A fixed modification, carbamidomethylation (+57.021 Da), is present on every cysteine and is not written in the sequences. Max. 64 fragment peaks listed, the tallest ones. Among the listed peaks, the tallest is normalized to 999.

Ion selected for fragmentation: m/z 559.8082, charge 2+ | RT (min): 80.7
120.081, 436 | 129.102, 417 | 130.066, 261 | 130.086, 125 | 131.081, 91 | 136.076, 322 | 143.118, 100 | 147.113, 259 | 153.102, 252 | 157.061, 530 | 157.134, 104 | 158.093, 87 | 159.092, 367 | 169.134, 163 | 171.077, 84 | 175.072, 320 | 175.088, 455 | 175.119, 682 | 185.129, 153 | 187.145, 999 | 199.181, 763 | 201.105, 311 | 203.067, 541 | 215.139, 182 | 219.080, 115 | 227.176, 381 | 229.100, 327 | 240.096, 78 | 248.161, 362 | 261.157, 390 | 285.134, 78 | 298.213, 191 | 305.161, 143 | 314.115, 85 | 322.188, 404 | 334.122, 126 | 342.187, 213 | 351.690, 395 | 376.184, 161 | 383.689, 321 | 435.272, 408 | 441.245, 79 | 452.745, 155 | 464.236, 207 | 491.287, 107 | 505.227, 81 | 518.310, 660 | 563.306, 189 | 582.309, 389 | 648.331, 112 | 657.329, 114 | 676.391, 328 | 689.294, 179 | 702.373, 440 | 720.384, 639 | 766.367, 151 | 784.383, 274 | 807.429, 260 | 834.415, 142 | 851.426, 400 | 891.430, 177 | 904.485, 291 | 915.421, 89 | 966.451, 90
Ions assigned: 187.145 -> a2, 129.102 -> y1-H2O, 248.161 -> y2, 676.391 -> y6, 904.485 -> y8, 807.429 -> y7, 147.113 -> y1, 464.236 -> y4, 563.306 -> y5, 215.139 -> b2, 452.745 -> y8²⁺, 130.086 -> y1-NH3
Best match: TLPMLVTDTK
Confidence: 99%
Molecular formula: C49H87N11O16S | Mass error: -3.1 ppm | Intensity explained: 21% | Cleavages seen: 7 of 9 | Neutral mass: 1117.602 Da

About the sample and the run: Sample from Bombyx mori. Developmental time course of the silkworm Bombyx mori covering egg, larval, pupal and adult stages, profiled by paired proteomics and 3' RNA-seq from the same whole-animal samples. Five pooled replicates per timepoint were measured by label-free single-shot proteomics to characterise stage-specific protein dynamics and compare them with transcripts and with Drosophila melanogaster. Cryo-milled whole animals lysed in LDS/DTT, short NuPAGE gel run, in-gel trypsin digestion, C18 StageTips; 50 cm C18 nanoLC, Orbitrap Exploris 480, positive mode, top-20 DDA; MaxQuant LFQ. Experimental condition: material: whole animal; time: egg, freshly laid (white); stage: egg. The proteins underwent trypsin digestion. The measurements used Orbitrap Exploris 480 as the mass spectrometer and HCD for fragmentation.